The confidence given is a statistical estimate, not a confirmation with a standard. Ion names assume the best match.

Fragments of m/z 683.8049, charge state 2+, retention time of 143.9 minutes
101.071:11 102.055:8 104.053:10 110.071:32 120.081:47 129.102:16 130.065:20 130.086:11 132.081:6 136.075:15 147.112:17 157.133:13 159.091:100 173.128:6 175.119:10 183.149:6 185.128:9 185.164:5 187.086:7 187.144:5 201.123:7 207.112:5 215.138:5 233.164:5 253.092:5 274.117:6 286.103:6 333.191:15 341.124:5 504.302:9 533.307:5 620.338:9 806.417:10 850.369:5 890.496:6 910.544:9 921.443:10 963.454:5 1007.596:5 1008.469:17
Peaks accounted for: y1 +K (147.11); y2 +W (333.19); y4 +SL (533.31); y5 +S (620.34); y6 +W (806.42); y7 +D (921.44); y8 +S (1008.47); y1-H2O (129.10); y1-NH3 (130.09); b3-H2O (341.12); imm(W) (159.09)
Plausible peptides:
  GDWSDWSSLWK: 99%
Mods: none; Mass error: -2.7 ppm; Intensity explained: 43%; Cleavages seen: 7 of 10; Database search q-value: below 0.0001; Measured neutral mass: 1365.595 Da; Stretches of unproven order: G1-W3, S8-L9

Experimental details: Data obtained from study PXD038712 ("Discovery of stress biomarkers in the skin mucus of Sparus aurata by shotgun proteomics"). The sample analysed here came from Sparus aurata. Experimental condition: material: skin mucus; treatment: hypoxia. Proteolysis: trypsin. Mass spectrometer used: Q Exactive.